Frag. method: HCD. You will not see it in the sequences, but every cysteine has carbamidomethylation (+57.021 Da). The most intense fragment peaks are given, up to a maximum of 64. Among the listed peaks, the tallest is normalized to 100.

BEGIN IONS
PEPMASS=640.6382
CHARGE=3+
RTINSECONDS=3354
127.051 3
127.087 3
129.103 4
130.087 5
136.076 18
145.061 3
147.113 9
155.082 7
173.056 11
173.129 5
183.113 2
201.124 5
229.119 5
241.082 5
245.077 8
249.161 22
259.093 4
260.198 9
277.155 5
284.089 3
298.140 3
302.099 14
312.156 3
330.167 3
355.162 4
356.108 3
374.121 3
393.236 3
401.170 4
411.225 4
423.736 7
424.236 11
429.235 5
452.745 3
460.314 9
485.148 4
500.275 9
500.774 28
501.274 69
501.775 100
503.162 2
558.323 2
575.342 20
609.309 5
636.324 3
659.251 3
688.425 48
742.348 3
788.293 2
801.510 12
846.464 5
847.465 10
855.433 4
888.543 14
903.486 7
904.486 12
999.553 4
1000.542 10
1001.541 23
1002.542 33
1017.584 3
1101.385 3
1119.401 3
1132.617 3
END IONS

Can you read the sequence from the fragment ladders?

The precursor's neutral mass is 1918.893 Da, given m/z 640.6382 and charge 3+.

y series, C-terminal residue first, counted from water plus a proton (19.018):
y1 147.113: +128.095 = K
y2 260.198: +113.085 = L/I
y4 460.314: +200.116 = a gap (could be L/I + S, or T + V, in either order)
y5 575.342: +115.028 = D
y6 688.425: +113.083 = L/I
y7 801.510: +113.085 = L/I
y8 888.543: +87.033 = S
y9 1017.584: +129.041 = E
y10 1132.617: +115.033 = D
How far from the last y ion to MH+? 787.28 = a gap (residues unknown)

b series, N-terminal residue first, counted from a proton (1.007):
b2 173.056: +172.049 = a gap (could be D + G, in either order)
b3 302.099: +129.043 = E
b4 401.170: +99.071 = V
b6 659.251: +258.081 = perhaps E + E
b7 788.293: +129.042 = E
b? 1119.401: +331.108 = a gap (residues unknown)

Sequence with mass gaps: <gap 172.049>EV<gap 258.081>EDESLLD<gap 200.116>LK. L is written for L/I.

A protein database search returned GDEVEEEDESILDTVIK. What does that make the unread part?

- GD: calculated 172.048, observed 172.049
- EE: calculated 258.085, observed 258.081
- TV: calculated 200.116, observed 200.116
The whole peptide comes to 1918.890 Da, against 1918.893 measured.

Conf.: firm, 99%
Labelled peaks: y(1)-H2O = 129.103, y(1)-NH3 = 130.087, a(2) = 145.061, y(1) = 147.113, b(2) = 173.056, y(2) = 260.198, b(3)-H2O = 284.089, b(3) = 302.099, internal ESI-H2O = 312.156, internal ESI = 330.167, internal EED-H2O = 356.108, internal EED = 374.121, b(4) = 401.170, internal SILD = 429.235, y(4) = 460.314, internal EEED = 503.162, y(5) = 575.342, b(6) = 659.251, y(6) = 688.425, b(7) = 788.293, y(7) = 801.510, y(8) = 888.543, y(9) = 1017.584, b(10)-H2O = 1101.385, b(10) = 1119.401, y(10) = 1132.617